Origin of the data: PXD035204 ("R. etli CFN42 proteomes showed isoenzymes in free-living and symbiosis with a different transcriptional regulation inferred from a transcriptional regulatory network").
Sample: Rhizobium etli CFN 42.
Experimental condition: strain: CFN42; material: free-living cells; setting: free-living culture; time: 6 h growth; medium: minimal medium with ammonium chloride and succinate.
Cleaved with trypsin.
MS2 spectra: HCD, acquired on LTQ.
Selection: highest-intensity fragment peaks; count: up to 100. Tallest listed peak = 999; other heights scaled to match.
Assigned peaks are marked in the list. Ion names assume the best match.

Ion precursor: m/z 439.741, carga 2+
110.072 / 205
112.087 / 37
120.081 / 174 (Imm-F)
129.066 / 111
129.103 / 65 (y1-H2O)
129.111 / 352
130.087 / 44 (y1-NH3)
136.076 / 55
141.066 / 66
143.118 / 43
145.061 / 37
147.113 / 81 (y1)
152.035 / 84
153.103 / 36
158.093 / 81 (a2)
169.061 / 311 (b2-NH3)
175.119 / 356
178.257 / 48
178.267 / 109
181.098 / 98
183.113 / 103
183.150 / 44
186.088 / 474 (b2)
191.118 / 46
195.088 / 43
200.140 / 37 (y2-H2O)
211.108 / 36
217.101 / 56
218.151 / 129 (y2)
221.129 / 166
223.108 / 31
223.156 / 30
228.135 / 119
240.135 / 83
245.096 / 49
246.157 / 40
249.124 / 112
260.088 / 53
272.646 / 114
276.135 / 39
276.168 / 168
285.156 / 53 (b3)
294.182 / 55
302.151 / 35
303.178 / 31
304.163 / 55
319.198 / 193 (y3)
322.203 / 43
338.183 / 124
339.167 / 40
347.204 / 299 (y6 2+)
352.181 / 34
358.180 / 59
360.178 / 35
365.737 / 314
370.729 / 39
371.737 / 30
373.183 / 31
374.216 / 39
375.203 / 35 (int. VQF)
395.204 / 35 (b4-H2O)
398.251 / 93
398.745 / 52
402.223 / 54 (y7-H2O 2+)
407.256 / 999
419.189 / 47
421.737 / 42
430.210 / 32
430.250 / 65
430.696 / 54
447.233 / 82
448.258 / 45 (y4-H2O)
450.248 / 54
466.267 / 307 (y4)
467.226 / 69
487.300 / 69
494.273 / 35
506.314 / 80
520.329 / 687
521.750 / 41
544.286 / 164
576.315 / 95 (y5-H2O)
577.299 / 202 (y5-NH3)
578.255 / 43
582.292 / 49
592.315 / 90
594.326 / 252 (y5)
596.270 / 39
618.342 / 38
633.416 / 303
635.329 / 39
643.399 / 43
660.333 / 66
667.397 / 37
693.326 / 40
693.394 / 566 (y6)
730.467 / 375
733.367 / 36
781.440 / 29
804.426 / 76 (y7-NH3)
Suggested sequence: GQVQFTAK
Match confidence: very high
PTMs: none | Formula: C39H63N11O12 | Calculated mass: 877.4658 Da | Matched intensity: 32% | Neutral mass: 877.467 Da | Order taken from the database: G1-Q2